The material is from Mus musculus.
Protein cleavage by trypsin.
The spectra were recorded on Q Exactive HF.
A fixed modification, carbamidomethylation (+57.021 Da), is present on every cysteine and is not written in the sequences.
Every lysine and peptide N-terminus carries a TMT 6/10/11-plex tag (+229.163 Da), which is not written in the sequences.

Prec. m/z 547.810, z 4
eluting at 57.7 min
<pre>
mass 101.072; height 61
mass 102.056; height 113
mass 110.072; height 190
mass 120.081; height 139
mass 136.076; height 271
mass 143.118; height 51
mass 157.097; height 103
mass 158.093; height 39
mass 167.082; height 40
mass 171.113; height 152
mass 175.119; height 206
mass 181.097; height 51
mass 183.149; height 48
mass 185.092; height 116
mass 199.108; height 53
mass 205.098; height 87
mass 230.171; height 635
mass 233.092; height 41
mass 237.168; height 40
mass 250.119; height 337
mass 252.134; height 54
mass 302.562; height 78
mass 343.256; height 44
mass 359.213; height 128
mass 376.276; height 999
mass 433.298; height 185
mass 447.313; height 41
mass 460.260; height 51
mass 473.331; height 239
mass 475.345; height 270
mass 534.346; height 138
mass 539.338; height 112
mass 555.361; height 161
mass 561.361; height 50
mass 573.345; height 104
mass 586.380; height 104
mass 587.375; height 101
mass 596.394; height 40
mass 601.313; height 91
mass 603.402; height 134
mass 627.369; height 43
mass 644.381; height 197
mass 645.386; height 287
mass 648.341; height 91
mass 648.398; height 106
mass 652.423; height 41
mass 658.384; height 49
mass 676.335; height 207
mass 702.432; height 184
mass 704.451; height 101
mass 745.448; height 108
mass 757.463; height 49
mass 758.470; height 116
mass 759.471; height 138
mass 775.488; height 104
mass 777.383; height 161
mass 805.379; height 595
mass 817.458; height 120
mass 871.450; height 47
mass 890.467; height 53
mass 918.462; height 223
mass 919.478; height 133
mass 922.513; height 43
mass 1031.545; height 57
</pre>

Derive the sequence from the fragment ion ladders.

The neutral mass calculated from the precursor m/z 547.810 and charge 4+ is 2187.211 Da.

y ions read from the C-terminal end; the starting point is water plus a proton (19.018):
y1 376.276: +357.258 = K(+229.16)
y2 475.345: +99.069 = V
y3 603.402: +128.057 = Q
y4 704.451: +101.049 = T
y5 775.488: +71.037 = A
Subtract the last y ion from the whole peptide (MH+): 1412.73 = a stretch of undetermined residues

b series | from N-terminus | start H+ (1.007):
b1 359.213: +358.206 = E with the terminal +229.16
b2 460.260: +101.047 = T
b4 676.335: +216.075 = perhaps D + T, or E + S (order unknown)
b5 805.379: +129.044 = E
b6 918.462: +113.083 = L/I
b7 1031.545: +113.083 = L/I

b 1031.545 plus y 775.488 differs from the neutral mass plus two protons by 382.19 = a stretch of undetermined residues

Reading, N- to C-terminus: ET[gap 216.075]ELL[gap 382.19]ATQVK (unresolved stretches are given as masses). Any L could be I.

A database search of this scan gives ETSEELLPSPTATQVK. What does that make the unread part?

Gap 216.075 -> SE (216.075)
Gap 382.19 -> PSPT (382.185)
The whole peptide comes to 2187.204 Da, against 2187.211 measured.

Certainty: 99%
Fragment assignments:
  101.072 imm(Q)
  102.056 imm(E)
  230.171 whole tag
  359.213 b1+
  376.276 y1+
  460.260 b2+
  475.345 y2+
  586.380 y3-NH3+
  603.402 y3+
  627.369 y10-NH3++
  648.341 a4+
  676.335 b4+
  704.451 y4+
  775.488 y5+
  777.383 a5+
  805.379 b5+
  890.467 a6+
  918.462 b6+
  1031.545 b7+